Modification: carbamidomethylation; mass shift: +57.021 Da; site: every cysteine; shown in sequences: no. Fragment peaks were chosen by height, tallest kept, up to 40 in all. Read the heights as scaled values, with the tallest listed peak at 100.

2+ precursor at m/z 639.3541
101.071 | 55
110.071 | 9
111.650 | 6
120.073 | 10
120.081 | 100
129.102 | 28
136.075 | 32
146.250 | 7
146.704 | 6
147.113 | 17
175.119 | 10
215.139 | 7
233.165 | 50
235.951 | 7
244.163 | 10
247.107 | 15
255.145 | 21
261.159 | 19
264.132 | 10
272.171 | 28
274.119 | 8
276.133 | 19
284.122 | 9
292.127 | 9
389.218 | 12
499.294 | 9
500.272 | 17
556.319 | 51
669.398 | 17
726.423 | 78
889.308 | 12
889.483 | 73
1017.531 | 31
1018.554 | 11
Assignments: 175.119: y(1) +R; 272.171: y(2) +P; 499.294: y(5) +GGI; 556.319: y(6) +G; 669.398: y(7) +L; 726.423: y(8) +G; 889.483: y(9) +Y; 1017.531: y(10) +Q; 261.159: b(2) +IF; 389.218: b(3) +Q; 255.145: y(2)-NH3; 233.165: a(2); 264.132: internal QY-CO; 276.133: internal FQ; 292.127: internal QY; 101.071: imm(Q); 120.081: imm(F); 136.075: imm(Y)
Putative peptide: IFQYGLGGGIPR
How sure: near certain, 99%
Elemental formula: C60H92N16O15; Calculated mass: 1276.6928 Da; Precursor error: +0.7 ppm; Share of listed intensity explained: 78%; Bonds covered: 8 of 11; Neutral mass: 1276.694 Da; Order not shown by the fragments: I1-F2, G8-I10

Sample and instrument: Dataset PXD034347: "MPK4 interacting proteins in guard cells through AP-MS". The sample was sourced from Arabidopsis thaliana. The study identifies proteins that associate with MPK4 in Arabidopsis guard cells by anti-FLAG affinity purification followed by mass spectrometry. A bait-line immunoprecipitate is compared with a wild-type control immunoprecipitate from guard-cell-enriched epidermal peels. Candidate interactors were then tested by yeast two-hybrid. The sample: treatment: bait: anti-FLAG immunoprecipitation; extract: anti-FLAG immunoprecipitate. Proteolytic enzyme: trypsin. Spectra were recorded on Q Exactive using HCD fragmentation.